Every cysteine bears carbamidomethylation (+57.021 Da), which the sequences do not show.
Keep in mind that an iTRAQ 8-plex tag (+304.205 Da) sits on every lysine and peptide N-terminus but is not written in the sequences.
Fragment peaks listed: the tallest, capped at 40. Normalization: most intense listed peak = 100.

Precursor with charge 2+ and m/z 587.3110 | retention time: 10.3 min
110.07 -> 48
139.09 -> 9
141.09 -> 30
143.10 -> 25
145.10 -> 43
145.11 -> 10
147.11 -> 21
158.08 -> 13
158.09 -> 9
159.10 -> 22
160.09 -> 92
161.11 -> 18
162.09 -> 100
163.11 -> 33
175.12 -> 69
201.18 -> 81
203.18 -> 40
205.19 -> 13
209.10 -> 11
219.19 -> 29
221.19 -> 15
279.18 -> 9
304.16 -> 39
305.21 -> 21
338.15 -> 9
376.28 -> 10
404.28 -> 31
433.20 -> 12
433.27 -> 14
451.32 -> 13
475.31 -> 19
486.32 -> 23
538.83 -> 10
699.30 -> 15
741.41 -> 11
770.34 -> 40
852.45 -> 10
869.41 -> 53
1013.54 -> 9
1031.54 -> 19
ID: VAHEEER
How sure: confident, 99%
PTMs: only the fixed ones
Molecular formula: C42[13C]7H80N15[15N]O17
Matched intensity: 30%
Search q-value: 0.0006
Protein match: Nestin (NES, P48681)
Location: 142-148
Measured neutral mass: 1172.607 Da
Order not shown by the fragments: H3-E4
What each peak is:
110.07 -> 48 <imm(H)>
139.09 -> 9 <unassigned>
141.09 -> 30 <unassigned>
143.10 -> 25 <unassigned>
145.10 -> 43 <unassigned>
145.11 -> 10 <unassigned>
147.11 -> 21 <unassigned>
158.08 -> 13 <unassigned>
158.09 -> 9 <y1-NH3>
159.10 -> 22 <unassigned>
160.09 -> 92 <unassigned>
161.11 -> 18 <unassigned>
162.09 -> 100 <unassigned>
163.11 -> 33 <unassigned>
175.12 -> 69 <y1>
201.18 -> 81 <unassigned>
203.18 -> 40 <unassigned>
205.19 -> 13 <unassigned>
209.10 -> 11 <unassigned>
219.19 -> 29 <unassigned>
221.19 -> 15 <unassigned>
279.18 -> 9 <unassigned>
304.16 -> 39 <y2>
305.21 -> 21 <cleaved tag>
338.15 -> 9 <int(AHE)>
376.28 -> 10 <a1>
404.28 -> 31 <b1>
433.20 -> 12 <y3>
433.27 -> 14 <unassigned>
451.32 -> 13 <unassigned>
475.31 -> 19 <b2>
486.32 -> 23 <unassigned>
538.83 -> 10 <unassigned>
699.30 -> 15 <y5>
741.41 -> 11 <unassigned>
770.34 -> 40 <y6>
852.45 -> 10 <b5-H2O>
869.41 -> 53 <unassigned>
1013.54 -> 9 <unassigned>
1031.54 -> 19 <unassigned>

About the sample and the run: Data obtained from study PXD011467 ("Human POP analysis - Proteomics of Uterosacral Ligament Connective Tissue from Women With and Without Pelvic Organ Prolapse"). The origin of the sample is Homo sapiens. Experimental condition: material: uterosacral ligament connective tissue. The proteins had been digested by trypsin. The mass spectrometer used for acquisition was Q Exactive.